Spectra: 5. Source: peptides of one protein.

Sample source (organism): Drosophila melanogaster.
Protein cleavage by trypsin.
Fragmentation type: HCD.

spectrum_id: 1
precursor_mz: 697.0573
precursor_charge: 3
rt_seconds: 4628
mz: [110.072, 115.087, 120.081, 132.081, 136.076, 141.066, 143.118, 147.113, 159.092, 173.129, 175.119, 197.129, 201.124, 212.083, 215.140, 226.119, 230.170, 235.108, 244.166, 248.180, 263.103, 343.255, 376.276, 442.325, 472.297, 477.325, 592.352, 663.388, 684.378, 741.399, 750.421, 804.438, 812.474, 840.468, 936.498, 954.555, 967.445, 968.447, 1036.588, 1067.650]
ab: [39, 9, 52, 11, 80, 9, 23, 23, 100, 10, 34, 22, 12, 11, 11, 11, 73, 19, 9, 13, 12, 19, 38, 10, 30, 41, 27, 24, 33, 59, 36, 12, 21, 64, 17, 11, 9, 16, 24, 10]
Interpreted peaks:
159.092 → imm W
173.129 → int. TV-CO
197.129 → int. IT-H2O
201.124 → int. TV
215.140 → int. IT
230.170 → intact tag
343.255 → b1
376.276 → y1
472.297 → b2
477.325 → y2
592.352 → y3
663.388 → y4
684.378 → b4
741.399 → b5
750.421 → y5
812.474 → a6
840.468 → b6
936.498 → y6
1036.588 → b8-H2O
What it could be:
1. (+229.16)-IEPN(+0.98)GVITVWSADTK(+229.16) | 0.98

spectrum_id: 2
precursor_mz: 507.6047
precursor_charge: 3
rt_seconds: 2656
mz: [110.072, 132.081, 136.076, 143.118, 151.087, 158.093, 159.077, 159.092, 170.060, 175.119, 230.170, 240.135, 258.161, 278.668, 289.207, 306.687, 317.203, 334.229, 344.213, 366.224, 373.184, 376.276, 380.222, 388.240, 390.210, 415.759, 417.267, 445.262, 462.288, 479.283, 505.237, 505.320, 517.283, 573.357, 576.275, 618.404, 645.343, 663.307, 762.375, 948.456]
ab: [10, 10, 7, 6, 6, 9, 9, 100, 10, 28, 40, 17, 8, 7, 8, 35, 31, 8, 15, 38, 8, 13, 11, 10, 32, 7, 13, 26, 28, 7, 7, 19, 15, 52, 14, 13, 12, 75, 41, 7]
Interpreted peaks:
158.093 → y1-NH3
159.077 → int. SA
159.092 → imm W
175.119 → y1
230.170 → intact tag
278.668 → b3-NH3²⁺
373.184 → y3-NH3
380.222 → b4²⁺
390.210 → y3
505.237 → y4
573.357 → b3
576.275 → y5
663.307 → y6
762.375 → y7
948.456 → y8
What it could be:
1. SQK(+229.16)WVSADNTR | 0.99

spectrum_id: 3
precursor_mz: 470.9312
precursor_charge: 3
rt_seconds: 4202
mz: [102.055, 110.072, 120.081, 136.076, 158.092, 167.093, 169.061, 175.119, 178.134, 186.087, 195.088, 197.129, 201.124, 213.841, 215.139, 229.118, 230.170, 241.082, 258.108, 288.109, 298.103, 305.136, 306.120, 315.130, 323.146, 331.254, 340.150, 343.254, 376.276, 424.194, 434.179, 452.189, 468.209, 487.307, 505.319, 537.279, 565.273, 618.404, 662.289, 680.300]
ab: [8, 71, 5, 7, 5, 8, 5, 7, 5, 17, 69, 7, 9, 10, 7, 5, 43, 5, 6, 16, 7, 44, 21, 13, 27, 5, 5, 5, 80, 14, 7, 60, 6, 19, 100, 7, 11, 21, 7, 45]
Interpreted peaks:
102.055 → imm E
110.072 → imm H
158.092 → int. GQ-CO
167.093 → a2
186.087 → int. GQ
195.088 → b2
201.124 → int. ID-CO
229.118 → int. ID
230.170 → intact tag
258.108 → int. QE
305.136 → b3-H2O
306.120 → b3-NH3
315.130 → int. GQE
323.146 → b3
376.276 → y1
424.194 → a4
434.179 → b4-H2O
452.189 → b4
487.307 → y2-H2O
505.319 → y2
537.279 → a5
565.273 → b5
618.404 → y3
662.289 → b6-H2O
680.300 → b6
What it could be:
1. HGQEIDLLEK(+229.16) | 0.99

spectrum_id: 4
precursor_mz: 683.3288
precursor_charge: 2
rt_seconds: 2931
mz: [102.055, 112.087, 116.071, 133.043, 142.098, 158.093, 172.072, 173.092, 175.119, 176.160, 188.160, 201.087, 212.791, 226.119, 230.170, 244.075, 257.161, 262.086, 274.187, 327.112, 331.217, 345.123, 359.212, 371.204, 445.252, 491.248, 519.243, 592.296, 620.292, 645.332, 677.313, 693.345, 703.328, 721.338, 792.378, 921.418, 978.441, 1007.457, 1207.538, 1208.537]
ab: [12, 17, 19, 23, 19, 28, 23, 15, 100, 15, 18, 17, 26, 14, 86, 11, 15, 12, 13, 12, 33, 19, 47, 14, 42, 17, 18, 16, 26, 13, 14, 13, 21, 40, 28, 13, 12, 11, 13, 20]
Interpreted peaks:
102.055 → imm E
112.087 → imm R-NH3
133.043 → imm C(cam)
158.093 → y1-NH3
172.072 → int. GN
173.092 → int. TA
175.119 → y1
201.087 → int. AE
230.170 → intact tag
244.075 → int. C(+57.02)T-H2O
257.161 → y2-NH3
262.086 → int. C(+57.02)T
274.187 → y2
331.217 → a1
359.212 → b1
371.204 → y3-NH3
445.252 → y4
491.248 → a2
519.243 → b2
592.296 → a3
620.292 → b3
645.332 → y6
693.345 → a4
703.328 → b4-H2O
721.338 → b4
792.378 → b5
921.418 → b6
978.441 → b7
1007.457 → y9
What it could be:
1. (+229.16)-EC(+57.02)TTAEGNVR | 0.90

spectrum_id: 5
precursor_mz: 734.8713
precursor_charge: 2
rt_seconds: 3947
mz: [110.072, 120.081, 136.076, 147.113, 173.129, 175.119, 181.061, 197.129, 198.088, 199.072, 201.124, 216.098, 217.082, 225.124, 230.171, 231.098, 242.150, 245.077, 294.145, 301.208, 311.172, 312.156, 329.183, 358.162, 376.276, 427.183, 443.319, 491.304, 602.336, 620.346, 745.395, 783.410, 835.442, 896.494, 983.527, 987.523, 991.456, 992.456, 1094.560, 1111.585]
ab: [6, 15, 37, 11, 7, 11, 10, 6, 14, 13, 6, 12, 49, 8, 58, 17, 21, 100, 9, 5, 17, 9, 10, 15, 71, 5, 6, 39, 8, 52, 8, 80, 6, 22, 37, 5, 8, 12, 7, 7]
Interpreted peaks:
136.076 → imm Y
173.129 → int. SL-CO
198.088 → int. QS-H2O
201.124 → int. SL
216.098 → int. QS
217.082 → a2
230.171 → intact tag
242.150 → int. IQ
245.077 → b2
311.172 → int. IQS-H2O
329.183 → int. IQS
358.162 → b3
376.276 → y1
491.304 → y2
602.336 → y3-H2O
620.346 → y3
783.410 → y4
896.494 → y5
983.527 → y6
1094.560 → y7-NH3
1111.585 → y7
What it could be:
1. DEIQSLYEDK(+229.16) | 0.99

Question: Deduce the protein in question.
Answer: Lamin Dm0 (Lam, P08928).

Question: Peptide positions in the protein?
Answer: ECTTAEGNVR (149-158), DEIQSLYEDK (284-293), HGQEIDLLEK (357-366), IEPNGVITVWSADTK (523-537), SQKWVSADNTR (550-560).

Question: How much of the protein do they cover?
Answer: 9%, that is 56 of 622 residues.